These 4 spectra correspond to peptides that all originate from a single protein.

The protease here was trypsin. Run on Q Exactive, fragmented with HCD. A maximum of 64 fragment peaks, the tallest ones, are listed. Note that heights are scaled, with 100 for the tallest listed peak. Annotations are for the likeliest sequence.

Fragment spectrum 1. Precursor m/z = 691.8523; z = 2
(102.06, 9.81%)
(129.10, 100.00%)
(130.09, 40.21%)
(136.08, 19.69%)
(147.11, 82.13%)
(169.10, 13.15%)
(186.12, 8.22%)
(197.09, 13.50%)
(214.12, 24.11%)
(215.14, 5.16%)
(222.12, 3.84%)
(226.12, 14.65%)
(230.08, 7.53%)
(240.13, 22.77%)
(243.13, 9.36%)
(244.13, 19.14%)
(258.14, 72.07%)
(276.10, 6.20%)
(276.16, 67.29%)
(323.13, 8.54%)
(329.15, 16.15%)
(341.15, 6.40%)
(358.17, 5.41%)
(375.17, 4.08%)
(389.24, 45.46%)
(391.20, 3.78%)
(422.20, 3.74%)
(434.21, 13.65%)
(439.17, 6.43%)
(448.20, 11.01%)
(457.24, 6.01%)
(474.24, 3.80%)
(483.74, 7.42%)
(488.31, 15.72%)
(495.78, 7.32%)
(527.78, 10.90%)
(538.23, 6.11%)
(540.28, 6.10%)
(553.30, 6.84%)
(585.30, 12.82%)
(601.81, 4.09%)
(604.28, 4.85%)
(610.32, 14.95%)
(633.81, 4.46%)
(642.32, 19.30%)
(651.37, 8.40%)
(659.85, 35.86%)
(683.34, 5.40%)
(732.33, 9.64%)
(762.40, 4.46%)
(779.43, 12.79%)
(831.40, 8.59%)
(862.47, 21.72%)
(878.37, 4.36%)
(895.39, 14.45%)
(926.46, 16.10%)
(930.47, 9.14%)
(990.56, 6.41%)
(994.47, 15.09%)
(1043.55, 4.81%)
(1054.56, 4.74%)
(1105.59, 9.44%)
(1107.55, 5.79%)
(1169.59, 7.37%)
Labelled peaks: 147.11 = y1; 276.16 = y2; 389.24 = y3; 488.31 = y4; 651.37 = y5; 779.43 = y6; 926.46 = y7; 1054.56 = y8; 527.78 = y8++; 1169.59 = y9; 585.30 = y9++; 642.32 = y10++; 214.12 = b2; 329.15 = b3; 457.24 = b4; 604.28 = b5; 732.33 = b6; 895.39 = b7; 448.20 = b7++; 994.47 = b8; 1107.55 = b9; 129.10 = y1-H2O; 130.09 = y1-NH3; 258.14 = y2-H2O; 762.40 = y6-NH3; 862.47 = y7-CH4SO; 990.56 = y8-CH4SO; 495.78 = y8-CH4SO++; 1105.59 = y9-CH4SO; 553.30 = y9-CH4SO++; 610.32 = y10-CH4SO++; 633.81 = y10-NH3++; 197.09 = b2-NH3; 540.28 = b5-CH4SO; 831.40 = b7-CH4SO; 878.37 = b7-NH3; 930.47 = b8-CH4SO; 1043.55 = b9-CH4SO; 186.12 = a2; 659.85 = precursor-CH4SO++; 683.34 = precursor-NH3++; 215.14 = int. IE-CO; 230.08 = int. ND; 243.13 = int. IE; 244.13 = int. DK; 276.10 = int. M[Oxidation]Q; 358.17 = int. NDK; 391.20 = int. QYV; 439.17 = int. M[Oxidation]QY; 538.23 = int. M[Oxidation]QYV; 102.06 = imm E; 136.08 = imm Y
Likeliest peptide: VNDKM[Oxidation]QYVIEK (near certain, 99%)

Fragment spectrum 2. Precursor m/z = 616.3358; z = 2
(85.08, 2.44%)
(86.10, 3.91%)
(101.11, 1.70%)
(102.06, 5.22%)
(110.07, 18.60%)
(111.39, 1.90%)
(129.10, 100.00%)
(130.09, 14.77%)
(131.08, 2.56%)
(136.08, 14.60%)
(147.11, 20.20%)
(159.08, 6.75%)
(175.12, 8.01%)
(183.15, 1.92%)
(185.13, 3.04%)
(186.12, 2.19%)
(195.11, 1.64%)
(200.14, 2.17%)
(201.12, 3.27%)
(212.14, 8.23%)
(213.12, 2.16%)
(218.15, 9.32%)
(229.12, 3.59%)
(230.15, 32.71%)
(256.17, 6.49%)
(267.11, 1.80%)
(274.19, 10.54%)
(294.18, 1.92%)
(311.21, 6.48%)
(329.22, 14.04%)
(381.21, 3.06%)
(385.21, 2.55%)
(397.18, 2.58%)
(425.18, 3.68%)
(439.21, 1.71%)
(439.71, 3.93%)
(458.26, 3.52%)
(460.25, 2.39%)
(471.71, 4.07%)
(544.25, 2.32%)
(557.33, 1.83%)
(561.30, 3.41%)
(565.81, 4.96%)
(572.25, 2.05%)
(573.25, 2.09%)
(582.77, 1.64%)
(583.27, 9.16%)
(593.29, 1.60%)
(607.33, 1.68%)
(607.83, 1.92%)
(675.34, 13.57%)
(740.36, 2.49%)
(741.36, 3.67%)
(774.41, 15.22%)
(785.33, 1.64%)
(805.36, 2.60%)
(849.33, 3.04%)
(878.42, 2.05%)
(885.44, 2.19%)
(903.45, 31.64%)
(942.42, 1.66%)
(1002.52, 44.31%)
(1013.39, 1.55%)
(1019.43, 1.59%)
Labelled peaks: 175.12 = y1; 274.19 = y2; 460.25 = y4; 561.30 = y5; 675.34 = y6; 774.41 = y7; 903.45 = y8; 1002.52 = y9; 565.81 = y10++; 230.15 = b2; 329.22 = b3; 458.26 = b4; 557.33 = b5; 885.44 = y8-H2O; 212.14 = b2-H2O; 213.12 = b2-NH3; 311.21 = b3-H2O; 607.33 = precursor-H2O++; 607.83 = precursor-NH3++; 131.08 = int. TG-CO; 159.08 = int. TG; 201.12 = int. VE-CO; 229.12 = int. VE; 101.11 = imm K; 102.06 = imm E
Likeliest peptide: TKVEVNTGEVR (near certain, 99%)

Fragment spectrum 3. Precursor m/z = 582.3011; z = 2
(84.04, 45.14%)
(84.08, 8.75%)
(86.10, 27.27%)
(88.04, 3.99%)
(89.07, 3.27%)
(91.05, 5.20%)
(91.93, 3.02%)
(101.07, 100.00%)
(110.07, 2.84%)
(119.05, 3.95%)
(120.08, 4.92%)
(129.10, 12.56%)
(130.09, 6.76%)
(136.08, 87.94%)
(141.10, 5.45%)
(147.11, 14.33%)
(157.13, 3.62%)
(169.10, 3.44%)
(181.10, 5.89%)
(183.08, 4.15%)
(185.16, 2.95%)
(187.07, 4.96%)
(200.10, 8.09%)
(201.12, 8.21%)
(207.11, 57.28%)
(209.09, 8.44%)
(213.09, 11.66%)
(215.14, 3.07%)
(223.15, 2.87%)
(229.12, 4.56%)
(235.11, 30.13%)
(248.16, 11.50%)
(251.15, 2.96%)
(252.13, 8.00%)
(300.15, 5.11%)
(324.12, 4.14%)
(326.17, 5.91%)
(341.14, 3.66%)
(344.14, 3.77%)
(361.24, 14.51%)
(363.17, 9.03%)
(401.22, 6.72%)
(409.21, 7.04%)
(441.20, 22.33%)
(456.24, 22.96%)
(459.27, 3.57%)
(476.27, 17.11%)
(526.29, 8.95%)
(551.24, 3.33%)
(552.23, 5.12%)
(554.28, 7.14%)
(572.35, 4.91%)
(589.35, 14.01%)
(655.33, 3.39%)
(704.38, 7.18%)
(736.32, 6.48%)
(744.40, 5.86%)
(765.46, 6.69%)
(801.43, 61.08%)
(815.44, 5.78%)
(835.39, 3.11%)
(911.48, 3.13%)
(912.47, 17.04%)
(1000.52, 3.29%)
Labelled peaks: 147.11 = y1; 248.16 = y2; 361.24 = y3; 476.27 = y4; 589.35 = y5; 704.38 = y6; 801.43 = y7; 401.22 = y7++; 1000.52 = y9; 235.11 = b2; 363.17 = b3; 129.10 = y1-H2O; 130.09 = y1-NH3; 911.48 = y8-H2O; 456.24 = y8-H2O++; 207.11 = a2; 200.10 = int. AQ; 201.12 = int. DI-CO; 213.09 = int. PD; 215.14 = int. LT; 229.12 = int. DI; 326.17 = int. PDI; 341.14 = int. QPD; 344.14 = int. DID; 441.20 = int. PDID; 554.28 = int. PDIDL; 655.33 = int. PDIDLT; 84.04 = imm Q-NH3; 84.08 = imm K-NH3; 86.10 = imm L/I; 88.04 = imm D; 101.07 = imm Q; 136.08 = imm Y
Likeliest peptide: YAQPDIDLTK (near certain, 99%)
Probably mixed in: HIGPDTDVPAGDIGVGAR/3 at m/z 582.96, with 251.15 = b2; 459.27 = y5; 572.35 = y6; 736.32 = b7; 744.40 = y8; 815.44 = y9; 835.39 = b8

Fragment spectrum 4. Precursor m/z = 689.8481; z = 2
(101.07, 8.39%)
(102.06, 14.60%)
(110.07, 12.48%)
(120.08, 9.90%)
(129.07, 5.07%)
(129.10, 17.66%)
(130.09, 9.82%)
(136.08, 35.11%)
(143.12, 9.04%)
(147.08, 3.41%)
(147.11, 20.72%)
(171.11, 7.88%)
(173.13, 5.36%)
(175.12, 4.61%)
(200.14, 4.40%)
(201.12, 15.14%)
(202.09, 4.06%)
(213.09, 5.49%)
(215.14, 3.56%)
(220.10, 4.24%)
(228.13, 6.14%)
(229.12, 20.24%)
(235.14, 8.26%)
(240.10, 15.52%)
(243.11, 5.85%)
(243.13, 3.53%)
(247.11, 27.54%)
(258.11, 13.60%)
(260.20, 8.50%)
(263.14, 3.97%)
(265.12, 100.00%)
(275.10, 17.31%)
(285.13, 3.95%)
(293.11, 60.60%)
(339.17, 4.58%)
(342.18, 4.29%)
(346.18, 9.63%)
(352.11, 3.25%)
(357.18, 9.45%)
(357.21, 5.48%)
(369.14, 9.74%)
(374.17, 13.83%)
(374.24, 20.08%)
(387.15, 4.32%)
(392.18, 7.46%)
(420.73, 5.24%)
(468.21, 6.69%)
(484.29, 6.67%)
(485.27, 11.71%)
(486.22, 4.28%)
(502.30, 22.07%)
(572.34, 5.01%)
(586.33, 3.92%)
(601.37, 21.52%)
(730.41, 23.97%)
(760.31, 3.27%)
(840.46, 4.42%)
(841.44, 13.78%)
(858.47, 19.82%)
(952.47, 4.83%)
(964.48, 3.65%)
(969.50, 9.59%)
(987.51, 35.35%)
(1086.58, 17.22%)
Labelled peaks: 147.11 = y1; 260.20 = y2; 374.24 = y3; 502.30 = y4; 601.37 = y5; 730.41 = y6; 858.47 = y7; 987.51 = y8; 1086.58 = y9; 293.11 = b2; 392.18 = b3; 129.10 = y1-H2O; 130.09 = y1-NH3; 357.21 = y3-NH3; 484.29 = y4-H2O; 485.27 = y4-NH3; 840.46 = y7-H2O; 841.44 = y7-NH3; 420.73 = y7-H2O++; 969.50 = y8-H2O; 275.10 = b2-H2O; 374.17 = b3-H2O; 760.31 = b6-H2O; 102.06 = a1; 265.12 = a2; 200.14 = int. VQ-CO; 201.12 = int. VE-CO; 228.13 = int. VQ; 229.12 = int. VE; 235.14 = int. YV-CO; 240.10 = int. EQ-H2O; 243.11 = int. QN; 258.11 = int. EQ; 263.14 = int. YV; 339.17 = int. VEQ-H2O; 342.18 = int. VQN; 357.18 = int. VEQ; 369.14 = int. EQE-H2O; 387.15 = int. EQE; 486.22 = int. VEQE; 101.07 = imm Q; 136.08 = imm Y
Likeliest peptide: EYVEQEVQNLK (near certain, 99%)

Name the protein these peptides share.
Peptidase M16 domain protein (Cthe_0986, A3DE39, Acetivibrio thermocellus).

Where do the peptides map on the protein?
YAQPDIDLTK (106-115), EYVEQEVQNLK (138-148), VNDKMQYVIEK (155-165), TKVEVNTGEVR (242-252).

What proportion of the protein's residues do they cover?
Out of 430 residues, 43; that is 10%.